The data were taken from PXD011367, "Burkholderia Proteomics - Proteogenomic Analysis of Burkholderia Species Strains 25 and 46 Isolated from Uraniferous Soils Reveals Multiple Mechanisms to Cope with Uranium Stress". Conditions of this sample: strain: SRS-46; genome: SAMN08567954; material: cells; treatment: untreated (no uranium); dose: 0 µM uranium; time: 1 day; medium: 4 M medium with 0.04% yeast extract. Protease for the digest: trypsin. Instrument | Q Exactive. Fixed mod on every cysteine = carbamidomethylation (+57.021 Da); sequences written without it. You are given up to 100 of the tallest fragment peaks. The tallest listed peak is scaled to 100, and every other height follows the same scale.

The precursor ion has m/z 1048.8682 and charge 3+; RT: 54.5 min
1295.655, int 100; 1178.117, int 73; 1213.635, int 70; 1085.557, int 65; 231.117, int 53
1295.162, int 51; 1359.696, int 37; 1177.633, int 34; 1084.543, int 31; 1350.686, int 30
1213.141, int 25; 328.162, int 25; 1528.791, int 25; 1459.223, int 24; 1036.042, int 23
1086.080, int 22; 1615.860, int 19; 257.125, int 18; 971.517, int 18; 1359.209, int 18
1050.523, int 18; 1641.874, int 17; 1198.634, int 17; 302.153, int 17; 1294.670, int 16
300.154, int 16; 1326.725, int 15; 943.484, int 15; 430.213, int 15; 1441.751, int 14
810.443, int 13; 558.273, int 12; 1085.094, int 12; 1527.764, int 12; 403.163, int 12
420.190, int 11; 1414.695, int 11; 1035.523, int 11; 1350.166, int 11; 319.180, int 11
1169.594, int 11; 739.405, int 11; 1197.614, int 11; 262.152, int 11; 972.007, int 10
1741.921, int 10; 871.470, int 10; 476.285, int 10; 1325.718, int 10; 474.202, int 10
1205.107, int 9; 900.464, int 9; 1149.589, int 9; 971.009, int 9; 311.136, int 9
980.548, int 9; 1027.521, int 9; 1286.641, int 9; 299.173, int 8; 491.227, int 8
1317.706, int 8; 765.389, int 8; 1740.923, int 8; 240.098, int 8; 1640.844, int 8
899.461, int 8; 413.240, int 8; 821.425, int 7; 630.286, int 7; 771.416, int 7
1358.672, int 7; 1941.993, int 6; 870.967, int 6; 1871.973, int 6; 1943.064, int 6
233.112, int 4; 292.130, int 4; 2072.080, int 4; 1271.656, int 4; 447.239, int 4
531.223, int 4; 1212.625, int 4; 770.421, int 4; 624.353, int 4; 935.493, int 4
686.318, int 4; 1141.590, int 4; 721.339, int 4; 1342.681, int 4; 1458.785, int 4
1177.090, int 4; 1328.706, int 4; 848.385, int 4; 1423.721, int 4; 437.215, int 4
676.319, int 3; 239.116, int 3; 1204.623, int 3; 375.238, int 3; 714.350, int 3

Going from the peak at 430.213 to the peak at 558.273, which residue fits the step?
Gap 128.060: glutamine (Q), residue mass 128.059.

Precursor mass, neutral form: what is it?
The calculation (m/z − 1.00728) × 3 returns 3143.583 Da.

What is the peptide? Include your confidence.
#1 MVAQQYAGQVEAEVLSDKIGQEFFTISR (confidence 99%)

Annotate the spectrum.
231.117: b2
1084.543: y9
1050.523: b20-H2O++
302.153: b3
1326.725: y11 13C
430.213: b4
558.273: b5
1527.764: y13
1197.614: y10
262.152: y2
476.285: y4
1325.718: y11
1027.521: y8
1640.844: y14
899.461: y7
1212.625: y22++
770.421: y6
721.339: b6
1177.090: y21++
1423.721: y12-NH3
375.238: y3

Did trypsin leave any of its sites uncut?
After K18; 1 in total.

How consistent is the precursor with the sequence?
Compared with the calculated m/z (1048.8605), the error amounts to +7.3 ppm.

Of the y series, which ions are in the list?
y2, y3, y4, y6, y7, y8, y9, y10, y11, y13, y14, y21 and y22.

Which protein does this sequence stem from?
Trigger factor (tig, A0AAE8T1F5, Burkholderia cepacia), residues 53 to 80 (other genes whose proteins hold it: 1).